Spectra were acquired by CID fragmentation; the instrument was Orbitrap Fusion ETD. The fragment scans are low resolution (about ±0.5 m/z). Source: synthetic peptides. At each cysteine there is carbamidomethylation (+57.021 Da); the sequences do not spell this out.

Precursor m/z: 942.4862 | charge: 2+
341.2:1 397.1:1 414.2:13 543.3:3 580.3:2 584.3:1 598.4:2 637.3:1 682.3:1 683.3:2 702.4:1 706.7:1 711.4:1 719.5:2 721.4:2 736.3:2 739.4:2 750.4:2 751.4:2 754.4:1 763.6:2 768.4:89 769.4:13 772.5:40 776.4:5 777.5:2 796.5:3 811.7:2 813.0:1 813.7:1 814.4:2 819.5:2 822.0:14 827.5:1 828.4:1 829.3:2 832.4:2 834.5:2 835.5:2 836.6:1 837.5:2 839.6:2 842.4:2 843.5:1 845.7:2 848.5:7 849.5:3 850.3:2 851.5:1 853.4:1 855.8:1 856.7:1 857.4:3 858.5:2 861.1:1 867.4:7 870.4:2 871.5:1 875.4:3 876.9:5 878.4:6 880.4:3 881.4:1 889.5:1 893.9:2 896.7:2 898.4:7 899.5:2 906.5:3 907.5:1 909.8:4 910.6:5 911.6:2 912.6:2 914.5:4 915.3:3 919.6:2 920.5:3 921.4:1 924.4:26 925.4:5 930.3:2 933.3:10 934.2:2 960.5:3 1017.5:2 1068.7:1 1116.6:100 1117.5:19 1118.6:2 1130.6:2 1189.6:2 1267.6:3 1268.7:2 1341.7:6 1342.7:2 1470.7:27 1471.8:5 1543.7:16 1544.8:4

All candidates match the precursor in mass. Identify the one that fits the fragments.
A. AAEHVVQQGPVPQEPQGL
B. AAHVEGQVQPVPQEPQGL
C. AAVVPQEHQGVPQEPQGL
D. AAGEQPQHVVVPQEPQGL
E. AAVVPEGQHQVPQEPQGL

Answer: C (AAVVPQEHQGVPQEPQGL).

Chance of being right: 99%
Interpreted peaks: 414.2 y4; 543.3 y5; 768.4 y7; 867.4 y8; 924.4 y9; 1189.6 y11; 1543.7 y14; 772.5 y14++; 822.0 y15++; 832.4 b8; 960.5 b9; 1017.5 b10; 1116.6 b11; 1341.7 b13; 1470.7 b14; 750.4 y7-H2O; 906.5 y9-H2O; 933.3 parent-H2O++; 769.4 y7 M+1; 925.4 y9 M+1; 1117.5 b11 M+1; 1342.7 b13 M+1; 1471.8 b14 M+1; 1544.8 y14 M+1